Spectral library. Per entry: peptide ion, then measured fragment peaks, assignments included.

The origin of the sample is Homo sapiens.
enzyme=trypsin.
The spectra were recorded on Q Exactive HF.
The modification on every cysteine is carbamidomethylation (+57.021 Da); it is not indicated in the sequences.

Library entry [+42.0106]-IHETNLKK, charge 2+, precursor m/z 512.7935
105.066; 35
110.072; 27 [imm H]
128.107; 30 [a1]
129.102; 100 [y1-H2O]
130.086; 30 [y1-NH3]
136.076; 14
147.113; 43 [y1]
166.061; 18
173.129; 3
175.119; 23
181.060; 15
191.119; 3
199.072; 7
200.140; 10
201.123; 3
215.139; 3
216.098; 58
219.160; 39
231.160; 3
234.123; 16
242.187; 6
247.155; 52
251.150; 17
265.165; 4 [a2]
267.108; 9
275.150; 24 [b2-H2O]
275.206; 12 [y2]
293.162; 10 [b2]
299.206; 3
303.213; 3
310.176; 4
311.180; 12
327.131; 9 [internal-ETN-H2O]
329.182; 3 [internal-TNL]
345.140; 15 [internal-ETN]
404.192; 9 [b3-H2O]
426.738; 3 [y7-NH3 2+]
430.229; 3
435.245; 25 [y7 2+]
447.246; 31
458.228; 8 [internal-ETNL]
460.253; 3
460.747; 8
466.277; 7
477.248; 3
486.257; 7
503.785; 23 [precursor-H2O 2+]
567.326; 23
595.284; 7
601.275; 3
603.383; 6 [y5]
619.282; 11 [b5-H2O]
627.380; 6
637.288; 3 [b5]
678.348; 4
696.367; 36
714.413; 10 [y6-H2O]
723.373; 4
732.429; 41 [y6]
733.422; 3
756.427; 13
792.420; 3
809.452; 63
869.482; 8 [y7]
Posterior probability: 85%